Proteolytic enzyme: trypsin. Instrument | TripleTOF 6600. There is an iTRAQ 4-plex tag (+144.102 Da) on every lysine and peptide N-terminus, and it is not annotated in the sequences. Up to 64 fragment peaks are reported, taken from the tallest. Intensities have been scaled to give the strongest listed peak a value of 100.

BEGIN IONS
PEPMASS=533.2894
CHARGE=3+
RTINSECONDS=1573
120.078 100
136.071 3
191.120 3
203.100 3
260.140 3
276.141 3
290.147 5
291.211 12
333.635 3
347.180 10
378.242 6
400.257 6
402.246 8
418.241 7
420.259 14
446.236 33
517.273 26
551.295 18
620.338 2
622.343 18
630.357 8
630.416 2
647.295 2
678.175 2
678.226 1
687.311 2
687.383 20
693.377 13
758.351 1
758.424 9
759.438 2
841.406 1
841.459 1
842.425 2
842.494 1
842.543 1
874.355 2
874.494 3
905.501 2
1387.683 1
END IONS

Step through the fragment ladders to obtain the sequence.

Neutral precursor mass: 1596.846 Da, from m/z 533.2894 at charge 3+.

From a start of water plus a proton (19.018), the y ions read from the C-terminal end:
y1 291.211: +272.193 = K(+144.10)
y2 420.259: +129.048 = E
y3 551.295: +131.036 = M
y4 622.343: +71.048 = A
y5 693.377: +71.034 = A
Gap between the last y ion and the whole peptide (MH+): 904.48 = a gap, left open

Series: b; read from: N-terminus; start: a proton (1.007):
b1 260.140: +259.133 = D with the terminal +144.10
b2 347.180: +87.040 = S
b3 446.236: +99.056 = V
b4 517.273: +71.037 = A
b5 630.357: +113.084 = L/I
b6 687.383: +57.026 = G
b7 758.424: +71.041 = A
b8 905.501: +147.077 = F

So the match is DSVAIGAFAAMEK, and its mass works out to 1596.843 Da. Caveat: nothing in these steps tells L from I.

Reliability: secure
Interpreted peaks: imm(F) 120.078, b_1 260.140, int(GAF) 276.141, int(AFA) 290.147, y_1 291.211, b_2 347.180, y_2-H2O 402.246, a_3 418.241, y_2 420.259, b_3 446.236, b_4 517.273, y_3 551.295, y_4 622.343, b_5 630.357, b_6 687.383, y_5 693.377, b_7 758.424, b_7 iso1 759.438, b_8 905.501